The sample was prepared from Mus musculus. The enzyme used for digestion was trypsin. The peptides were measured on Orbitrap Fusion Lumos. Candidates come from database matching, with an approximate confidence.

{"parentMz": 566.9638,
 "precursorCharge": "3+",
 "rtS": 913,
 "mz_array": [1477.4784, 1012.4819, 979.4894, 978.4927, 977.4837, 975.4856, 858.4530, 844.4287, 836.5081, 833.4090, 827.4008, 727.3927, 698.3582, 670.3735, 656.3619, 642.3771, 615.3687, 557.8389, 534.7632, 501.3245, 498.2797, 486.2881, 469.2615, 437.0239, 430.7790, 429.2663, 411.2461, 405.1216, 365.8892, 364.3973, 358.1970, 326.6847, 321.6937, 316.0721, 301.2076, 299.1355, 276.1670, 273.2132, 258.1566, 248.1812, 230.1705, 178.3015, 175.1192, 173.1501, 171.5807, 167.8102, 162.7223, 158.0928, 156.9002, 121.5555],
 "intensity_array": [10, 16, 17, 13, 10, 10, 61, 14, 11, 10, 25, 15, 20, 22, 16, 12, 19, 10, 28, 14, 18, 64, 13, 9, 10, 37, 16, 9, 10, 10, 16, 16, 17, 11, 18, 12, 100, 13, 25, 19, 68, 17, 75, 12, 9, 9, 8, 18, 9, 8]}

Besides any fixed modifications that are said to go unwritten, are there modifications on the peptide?
Yes. To be listed: a TMT 6/10/11-plex tag on the N-terminus.

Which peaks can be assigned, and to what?
ion	m/z
y1+	175.1192
y4++	258.1566
y6++	358.1970
y7+	844.4287
b1+	301.2076
b2+	429.2663
b3+	486.2881
b5+	670.3735
b6+	727.3927
y1-NH3+	158.0928
y3-NH3+	411.2461
y4-NH3+	498.2797
y6-NH3+	698.3582
y7-NH3+	827.4008
y9-NH3+	1012.4819
b3-NH3+	469.2615
a1+	273.2132
a5+	642.3771
internal-GPSG	299.1355
whole tag	230.1705

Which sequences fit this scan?
[TMT6plex]-AQGPSGQEAESPRR (near certain, 99%)
Likely also present: [TMT6plex]-ATVNQDTR/2 at m/z 567.31, with y2+ 276.1670, b3+ 501.3245, b4+ 615.3687, y7+ 833.4090, b6+ 858.4530